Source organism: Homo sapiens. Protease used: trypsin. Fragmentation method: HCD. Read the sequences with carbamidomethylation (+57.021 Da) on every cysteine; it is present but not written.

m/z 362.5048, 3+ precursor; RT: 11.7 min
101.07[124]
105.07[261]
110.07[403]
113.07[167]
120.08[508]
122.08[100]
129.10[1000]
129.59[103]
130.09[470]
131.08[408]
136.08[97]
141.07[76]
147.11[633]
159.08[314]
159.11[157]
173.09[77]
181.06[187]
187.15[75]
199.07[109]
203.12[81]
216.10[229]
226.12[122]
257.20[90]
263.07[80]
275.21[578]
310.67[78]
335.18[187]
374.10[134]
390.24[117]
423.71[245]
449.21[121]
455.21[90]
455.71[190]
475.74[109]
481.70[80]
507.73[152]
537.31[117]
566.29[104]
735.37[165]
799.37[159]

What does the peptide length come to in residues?
It contains 9 residues.

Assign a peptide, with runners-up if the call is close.
* ASQDM(+15.99)FDKK	confident, 99%

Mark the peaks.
{"y1-H2O": 129.10, "y1": 147.11, "y2": 275.21, "imm F": 120.08, "y1-NH3": 130.09, "a2": 131.08, "b2": 159.08, "int. SQ": 216.10, "y7-NH3++": 455.71, "y6-CH4SO": 735.37, "y6": 799.37, "y8++": 507.73, "imm Q": 101.07, "y4": 537.31, "y3": 390.24, "y8-CH4SO++": 475.74, "y2-NH3++": 129.59, "y7-H2O++": 455.21, "y2-H2O": 257.20, "int. DM(+15.99)": 263.07, "b2-H2O": 141.07}

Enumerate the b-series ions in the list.
b2.

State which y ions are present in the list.
y1, y2, y3, y4, y6 and y8.

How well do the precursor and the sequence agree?
Compared with the calculated m/z (362.5026), the error amounts to +6.1 ppm.